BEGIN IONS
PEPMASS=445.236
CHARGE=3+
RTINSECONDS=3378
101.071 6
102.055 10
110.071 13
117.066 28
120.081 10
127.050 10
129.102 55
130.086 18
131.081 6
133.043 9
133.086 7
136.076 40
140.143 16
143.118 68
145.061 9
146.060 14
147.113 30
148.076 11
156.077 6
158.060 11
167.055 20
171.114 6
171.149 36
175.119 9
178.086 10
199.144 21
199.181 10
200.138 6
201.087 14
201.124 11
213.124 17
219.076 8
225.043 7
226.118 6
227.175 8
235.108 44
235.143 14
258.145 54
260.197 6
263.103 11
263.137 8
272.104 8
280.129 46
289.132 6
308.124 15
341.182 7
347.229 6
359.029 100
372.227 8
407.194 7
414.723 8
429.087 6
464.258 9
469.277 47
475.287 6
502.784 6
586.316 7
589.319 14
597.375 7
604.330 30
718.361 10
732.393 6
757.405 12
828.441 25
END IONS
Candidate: [Carbamidomethyl]-SYVVAC[Carbamidomethyl]KPPQK (prob. 80%)
Observed mass: 1332.686 Da
Assignments: {"101.071": "imm. Q", "117.066": "a1", "129.102": "y1-H2O", "130.086": "y1-NH3", "133.043": "imm. C(cam)", "136.076": "imm. Y", "145.061": "b1", "147.113": "y1", "235.143": "y4(2+)", "258.145": "y2-NH3", "280.129": "a2", "308.124": "b2", "372.227": "y3", "407.194": "b3", "414.723": "y7(2+)", "464.258": "y8(2+)", "469.277": "y4", "597.375": "y5", "757.405": "y6", "828.441": "y7"}

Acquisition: Species: Homo sapiens. The sample: material: skin stratum corneum (tape strip); clinical group: actinic keratosis lesion. Proteins were proteolysed with trypsin. Spectra were acquired by HCD fragmentation; the instrument was Q Exactive.